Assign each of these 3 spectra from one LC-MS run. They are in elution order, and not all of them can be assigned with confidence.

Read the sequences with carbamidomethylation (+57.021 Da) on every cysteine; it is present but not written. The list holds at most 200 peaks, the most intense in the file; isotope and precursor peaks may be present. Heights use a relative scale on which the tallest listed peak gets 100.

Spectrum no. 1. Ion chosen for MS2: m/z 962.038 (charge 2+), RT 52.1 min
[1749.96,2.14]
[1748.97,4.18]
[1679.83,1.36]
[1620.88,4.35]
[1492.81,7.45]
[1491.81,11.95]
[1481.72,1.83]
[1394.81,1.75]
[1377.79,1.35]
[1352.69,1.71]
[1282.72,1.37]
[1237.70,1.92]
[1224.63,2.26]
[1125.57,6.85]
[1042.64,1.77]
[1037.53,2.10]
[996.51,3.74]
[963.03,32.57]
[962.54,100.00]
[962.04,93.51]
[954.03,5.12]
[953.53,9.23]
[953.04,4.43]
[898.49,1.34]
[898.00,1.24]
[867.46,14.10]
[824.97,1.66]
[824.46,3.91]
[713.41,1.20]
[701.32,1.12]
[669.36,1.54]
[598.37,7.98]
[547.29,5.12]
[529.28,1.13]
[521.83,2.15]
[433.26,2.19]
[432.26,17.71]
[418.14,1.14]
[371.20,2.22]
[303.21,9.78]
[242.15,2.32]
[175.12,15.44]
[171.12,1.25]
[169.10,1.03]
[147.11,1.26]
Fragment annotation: y1 +R (175.12) | y2 +K (303.21) | y3 +E (432.26) | y4 +N(deam) (547.29) | y8 (1042.64) | y8++ (521.83) | b2 +LQ (242.15) | b3 +E (371.20) | b6 +LNA (669.36) | b13 (1491.81) | b14 +E (1620.88) | b15 +K (1748.97) | y4-H2O (529.28) | y10-NH3 (1237.70) | parent-H2O++ (953.04) | parent-NH3++ (953.53) | parent++ (962.04) | int. AP (169.10) | y3 13C (433.26) | parent-NH3++ 13C (954.03) | parent++ 13C (962.54) | b13 13C (1492.81)
Proposed peptides:
- LQELNAPDIIIRN(deam)EKR, 90%

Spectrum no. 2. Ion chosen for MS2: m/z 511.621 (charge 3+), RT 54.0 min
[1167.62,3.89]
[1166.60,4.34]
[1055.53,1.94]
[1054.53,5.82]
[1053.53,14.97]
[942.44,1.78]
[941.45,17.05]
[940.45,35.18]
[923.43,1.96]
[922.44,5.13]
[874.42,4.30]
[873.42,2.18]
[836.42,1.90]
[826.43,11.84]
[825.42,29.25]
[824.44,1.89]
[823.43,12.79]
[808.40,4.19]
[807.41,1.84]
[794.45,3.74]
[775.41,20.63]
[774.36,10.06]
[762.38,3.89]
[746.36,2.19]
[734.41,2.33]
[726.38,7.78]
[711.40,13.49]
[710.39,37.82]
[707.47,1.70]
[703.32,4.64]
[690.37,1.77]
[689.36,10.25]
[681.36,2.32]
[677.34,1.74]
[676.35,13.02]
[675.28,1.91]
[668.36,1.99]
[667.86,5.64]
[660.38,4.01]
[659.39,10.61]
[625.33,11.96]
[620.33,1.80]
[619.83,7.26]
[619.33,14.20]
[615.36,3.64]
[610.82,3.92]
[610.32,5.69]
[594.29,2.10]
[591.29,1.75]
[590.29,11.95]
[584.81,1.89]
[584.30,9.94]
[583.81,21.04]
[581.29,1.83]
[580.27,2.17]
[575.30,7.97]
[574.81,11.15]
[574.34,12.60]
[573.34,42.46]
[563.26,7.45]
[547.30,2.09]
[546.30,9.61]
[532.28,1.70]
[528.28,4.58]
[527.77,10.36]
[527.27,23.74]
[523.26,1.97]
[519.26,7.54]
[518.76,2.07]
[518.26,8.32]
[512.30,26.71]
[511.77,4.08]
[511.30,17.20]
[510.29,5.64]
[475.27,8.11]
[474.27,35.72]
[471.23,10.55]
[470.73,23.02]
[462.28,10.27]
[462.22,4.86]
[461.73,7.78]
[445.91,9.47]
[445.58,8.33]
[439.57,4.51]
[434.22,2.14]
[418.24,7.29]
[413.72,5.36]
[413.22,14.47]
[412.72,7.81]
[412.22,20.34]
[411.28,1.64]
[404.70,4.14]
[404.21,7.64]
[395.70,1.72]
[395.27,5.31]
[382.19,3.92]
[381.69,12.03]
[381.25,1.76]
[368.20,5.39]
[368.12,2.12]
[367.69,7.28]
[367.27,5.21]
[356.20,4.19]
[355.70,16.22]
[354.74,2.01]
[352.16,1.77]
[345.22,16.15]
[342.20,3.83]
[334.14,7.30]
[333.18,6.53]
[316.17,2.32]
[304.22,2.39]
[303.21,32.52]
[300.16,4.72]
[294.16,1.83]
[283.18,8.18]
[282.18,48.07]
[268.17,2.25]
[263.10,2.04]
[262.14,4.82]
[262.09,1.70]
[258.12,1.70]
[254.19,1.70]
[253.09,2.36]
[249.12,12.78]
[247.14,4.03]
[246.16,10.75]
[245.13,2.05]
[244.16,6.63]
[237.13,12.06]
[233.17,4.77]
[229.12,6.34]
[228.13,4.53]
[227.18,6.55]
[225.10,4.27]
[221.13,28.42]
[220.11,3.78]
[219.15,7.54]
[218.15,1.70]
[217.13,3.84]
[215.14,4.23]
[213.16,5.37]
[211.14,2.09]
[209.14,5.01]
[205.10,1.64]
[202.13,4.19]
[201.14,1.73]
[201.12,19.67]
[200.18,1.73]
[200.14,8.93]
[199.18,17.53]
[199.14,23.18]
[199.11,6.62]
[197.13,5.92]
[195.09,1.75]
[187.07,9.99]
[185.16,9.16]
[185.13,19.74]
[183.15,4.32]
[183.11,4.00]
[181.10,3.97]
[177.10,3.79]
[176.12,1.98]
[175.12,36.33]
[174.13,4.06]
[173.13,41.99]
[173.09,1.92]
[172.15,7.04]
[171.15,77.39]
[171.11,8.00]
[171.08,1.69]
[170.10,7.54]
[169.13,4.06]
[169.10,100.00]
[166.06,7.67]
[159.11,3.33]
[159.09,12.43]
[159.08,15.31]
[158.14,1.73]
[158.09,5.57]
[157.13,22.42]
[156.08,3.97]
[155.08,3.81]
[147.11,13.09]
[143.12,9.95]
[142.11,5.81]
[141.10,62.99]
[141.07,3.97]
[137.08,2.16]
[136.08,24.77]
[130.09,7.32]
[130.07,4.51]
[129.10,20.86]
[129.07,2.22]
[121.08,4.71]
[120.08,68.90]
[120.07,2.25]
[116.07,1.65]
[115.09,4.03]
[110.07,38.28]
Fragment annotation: y1 +R (175.12) | y2 +A (246.16) | y3 +V (345.22) | y4 +E (474.27) | y5 +V (573.34) | y6 +H (710.39) | y6++ (355.70) | y7 +N(deam) (825.42) | y7++ (413.22) | y8 +D (940.45) | y8++ (470.73) | y9 +L (1053.53) | y9++ (527.27) | y10++ +L (583.81) | y11++ +A (619.33) | y12++ +P (667.86) | y12+++ (445.58) | b2 +VV (199.14) | y1-NH3 (158.09) | y7-H2O (807.41) | y7-NH3 (808.40) | y7-H2O++ (404.21) | y8-H2O (922.44) | y8-NH3 (923.43) | y8-H2O++ (461.73) | y9-H2O++ (518.26) | y10-H2O++ (574.81) | y11-H2O++ (610.32) | a2 (171.15) | int. VPA (268.17) | int. PAL (282.18) | int. EVA (300.16) | int. LLD (342.20) | int. N(deam)HV (352.16) | int. DN(deam)H (368.12) | int. VPAL (381.25) | int. PALL (395.27) | int. PALLD (510.29) | imm. H (110.07) | a2 13C (172.15) | y1 13C (176.12) | int. PAL 13C (283.18) | y6++ 13C (356.20) | y7-H2O++ 13C (404.70) | y7++ 13C (413.72) | y12+++ 13C (445.91) | y8++ 13C (471.23) | y4 13C (475.27) | y9-H2O++ 13C (518.76) | y9++ 13C (527.77) | y5 13C (574.34) | y10-H2O++ 13C (575.30) | y11-H2O++ 13C (610.82) | y11++ 13C (619.83) | y11++ 13C2 (620.33) | y12++ 13C (668.36) | y6 13C (711.40) | y7 13C (826.43) | y8 13C (941.45) | y9 13C (1054.53) | y9 13C2 (1055.53)
Proposed peptides:
- VVPALLDN(deam)HVEVAR, 99%

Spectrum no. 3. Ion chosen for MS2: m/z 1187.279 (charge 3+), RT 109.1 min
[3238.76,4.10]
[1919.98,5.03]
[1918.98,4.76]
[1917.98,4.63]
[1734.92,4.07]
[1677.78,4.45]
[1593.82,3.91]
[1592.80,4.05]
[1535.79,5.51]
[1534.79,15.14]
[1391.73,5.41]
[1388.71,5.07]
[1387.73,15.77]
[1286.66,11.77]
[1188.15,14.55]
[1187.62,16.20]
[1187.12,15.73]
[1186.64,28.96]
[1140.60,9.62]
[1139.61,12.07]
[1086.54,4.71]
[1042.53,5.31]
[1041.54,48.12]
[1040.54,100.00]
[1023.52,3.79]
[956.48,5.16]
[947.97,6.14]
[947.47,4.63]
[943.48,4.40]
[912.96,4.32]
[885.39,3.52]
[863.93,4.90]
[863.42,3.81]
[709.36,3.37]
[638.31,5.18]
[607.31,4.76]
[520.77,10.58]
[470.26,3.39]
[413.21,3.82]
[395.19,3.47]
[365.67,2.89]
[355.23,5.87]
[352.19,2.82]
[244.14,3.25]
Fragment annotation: y10 (943.48) | y11 +P (1040.54) | y11++ (520.77) | y12 +V (1139.61) | y13 +F (1286.66) | y14 +T (1387.73) | y15 +F (1534.79) | y17 +SI (1734.92) | b15++ (863.42) | b16++ +V (912.96) | b17++ +S (956.48) | b19++ +IF (1086.54) | y11-NH3 (1023.52) | b17-H2O++ (947.47) | b17-NH3++ (947.97) | int. PPAE (395.19) | b15++ 13C (863.93) | y11 13C (1041.54) | y11 13C2 (1042.53) | y15 13C (1535.79)
Proposed peptides:
- ELTQN(deam)AHKYPSIDQVVSIFTFVPPAETAAANAK at M+1, 60%
- ELTQNAHKYPSIDQ(deam)VVSIFTFVPPAETAAANAK at M+1, 15%
- ELTQ(deam)NAHKYPSIDQVVSIFTFVPPAETAAANAK at M+1, 15%

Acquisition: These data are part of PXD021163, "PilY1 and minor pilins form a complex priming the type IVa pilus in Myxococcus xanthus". The sample was taken from Myxococcus xanthus DK 1622. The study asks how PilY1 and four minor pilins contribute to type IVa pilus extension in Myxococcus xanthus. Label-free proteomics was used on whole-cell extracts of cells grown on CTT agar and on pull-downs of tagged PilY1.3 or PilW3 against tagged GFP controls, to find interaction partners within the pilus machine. Sample details: strain: DK1622 derivative. Proteolysis was carried out with trypsin. Instrument used: Q Exactive.